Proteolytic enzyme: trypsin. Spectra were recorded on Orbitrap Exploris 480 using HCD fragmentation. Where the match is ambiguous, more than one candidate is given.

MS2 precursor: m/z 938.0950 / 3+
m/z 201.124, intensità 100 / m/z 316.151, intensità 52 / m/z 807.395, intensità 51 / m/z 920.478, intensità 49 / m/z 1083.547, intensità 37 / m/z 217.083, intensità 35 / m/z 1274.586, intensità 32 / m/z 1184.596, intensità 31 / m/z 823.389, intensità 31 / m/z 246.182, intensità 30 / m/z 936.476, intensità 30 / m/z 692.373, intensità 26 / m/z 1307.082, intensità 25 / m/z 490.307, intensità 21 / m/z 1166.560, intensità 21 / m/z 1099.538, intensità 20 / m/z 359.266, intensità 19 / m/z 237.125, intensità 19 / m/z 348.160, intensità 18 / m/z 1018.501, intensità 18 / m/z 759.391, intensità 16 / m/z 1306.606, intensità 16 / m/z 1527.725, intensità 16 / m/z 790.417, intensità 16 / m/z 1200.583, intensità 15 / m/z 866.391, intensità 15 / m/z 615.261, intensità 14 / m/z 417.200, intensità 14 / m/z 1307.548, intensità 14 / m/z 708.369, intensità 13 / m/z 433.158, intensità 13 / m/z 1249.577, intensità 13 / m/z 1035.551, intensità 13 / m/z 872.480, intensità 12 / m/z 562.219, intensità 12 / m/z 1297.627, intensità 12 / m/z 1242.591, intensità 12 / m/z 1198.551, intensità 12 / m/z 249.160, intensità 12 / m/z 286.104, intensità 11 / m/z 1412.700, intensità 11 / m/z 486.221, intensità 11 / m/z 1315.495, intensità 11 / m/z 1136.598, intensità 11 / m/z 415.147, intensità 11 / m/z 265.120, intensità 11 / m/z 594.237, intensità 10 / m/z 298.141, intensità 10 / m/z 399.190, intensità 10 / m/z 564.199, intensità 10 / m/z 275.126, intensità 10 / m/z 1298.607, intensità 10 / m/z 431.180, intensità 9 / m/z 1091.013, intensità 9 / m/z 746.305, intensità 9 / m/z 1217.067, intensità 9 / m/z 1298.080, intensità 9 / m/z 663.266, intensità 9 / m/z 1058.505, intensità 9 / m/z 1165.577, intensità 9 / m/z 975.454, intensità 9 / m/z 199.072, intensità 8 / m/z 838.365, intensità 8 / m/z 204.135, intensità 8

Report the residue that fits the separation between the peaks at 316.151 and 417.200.
The gap amounts to 101.049; the matching residue is threonine (T) at residue mass 101.048.

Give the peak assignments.
  246.182 y2 +VK
  359.266 y3 +L
  490.307 y4 +M
  692.373 y6 +SD
  807.395 y7 +D
  920.478 y8 +L
  1083.547 y9 +Y
  1184.596 y10 +T
  1412.700 y12 +DL
  1527.725 y13 +D
  975.454 y16^2 +M[Oxidation]M[Oxidation]K
  1198.551 y20^2
  201.124 b2 +TV
  316.151 b3 +D
  417.200 b4 +T
  1298.080 y22-NH3^2
  298.141 b3-H2O
  399.190 b4-H2O
  486.221 b5-H2O
  615.261 b6-H2O
  746.305 b7-H2O
  199.072 internal-DT-H2O
  217.083 internal-DT
  237.125 internal-TY-CO
  265.120 internal-TY
  431.180 internal-LDSD
  433.158 internal-DTSE

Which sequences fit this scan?
TVDTSEMVM[Oxidation]M[Oxidation]KDDLTYLDSDMLVK, probability 0.98

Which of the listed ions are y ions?
y2, y3, y4, y6, y7, y8, y9, y10, y12, y13, y16 and y20.